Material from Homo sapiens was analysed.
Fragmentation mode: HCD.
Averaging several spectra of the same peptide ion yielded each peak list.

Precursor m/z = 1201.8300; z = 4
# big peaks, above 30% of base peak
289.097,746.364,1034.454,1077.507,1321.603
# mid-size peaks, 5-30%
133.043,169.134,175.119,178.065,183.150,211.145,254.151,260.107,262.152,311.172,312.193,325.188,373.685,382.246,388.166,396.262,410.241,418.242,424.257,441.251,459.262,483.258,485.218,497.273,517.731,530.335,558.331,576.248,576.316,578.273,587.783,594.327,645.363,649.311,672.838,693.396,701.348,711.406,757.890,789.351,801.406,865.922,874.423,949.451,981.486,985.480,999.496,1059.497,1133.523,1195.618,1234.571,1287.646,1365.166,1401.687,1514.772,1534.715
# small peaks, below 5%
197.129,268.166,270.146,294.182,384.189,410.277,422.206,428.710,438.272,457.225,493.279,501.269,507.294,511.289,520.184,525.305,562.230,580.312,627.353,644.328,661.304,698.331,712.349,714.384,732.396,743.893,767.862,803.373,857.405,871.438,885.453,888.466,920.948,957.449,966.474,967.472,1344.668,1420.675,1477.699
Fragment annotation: 133.043 (imm. C(cam)) | 169.134 (internal PV-CO) | 175.119 (y1) | 183.150 (a2) | 197.129 (internal PV) | 211.145 (b2) | 254.151 (internal PVG) | 260.107 (internal VC[+57.0215]) | 262.152 (y2) | 268.166 (internal PLG) | 289.097 (internal C[+57.0215]Q) | 294.182 (b3-H2O) | 311.172 (internal PVGG) | 312.193 (b3) | 325.188 (internal QPV) | 373.685 (y7++) | 388.166 (internal VC[+57.0215]Q) | 410.241 (internal PVGGV) | 418.242 (y4) | 424.257 (internal PVGGI) | 428.710 (y8-H2O++) | 438.272 (internal PLGGI) | 441.251 (b4-H2O) | 459.262 (b4) | 485.218 (internal VC[+57.0215]QP) | 497.273 (internal PVGGVS) | 511.289 (internal PVGGIS) | 517.731 (y9++) | 525.305 (internal PLGGIS) | 530.335 (a5) | 558.331 (b5) | 578.273 (y5) | 627.353 (b6-H2O) | 645.363 (b6) | 649.311 (y6) | 661.304 (y12++) | 714.384 (b7-H2O) | 732.396 (b7) | 746.364 (y7) | 767.862 (y15++) | 865.922 (y17++) | 874.423 (y8) | 920.948 (y18-H2O++) | 949.451 (b9) | 1034.454 (y9) | 1059.497 (y20++) | 1077.507 (b10) | 1133.523 (y10) | 1234.571 (y11) | 1287.646 (b12) | 1321.603 (y12) | 1344.668 (b13) | 1365.166 (y27++) | 1401.687 (b14) | 1420.675 (y13) | 1477.699 (y14) | 1514.772 (b15) | 1534.715 (y15)
Sequence: PLTFVSSGC[+57.0215]QPLGGISSVC[+57.0215]QPVGGISTVC[+57.0215]QPVGGVSTVC[+57.0215]QPAC[+57.0215]GVSR - 99%
Modified residues: carbamidomethylation on C9, carbamidomethylation on C19, carbamidomethylation on C29, carbamidomethylation on C39 and carbamidomethylation on C43; Calculated mass: 4803.2911 Da; Backbone bonds with an ion: 29 of 46; Organism: Homo sapiens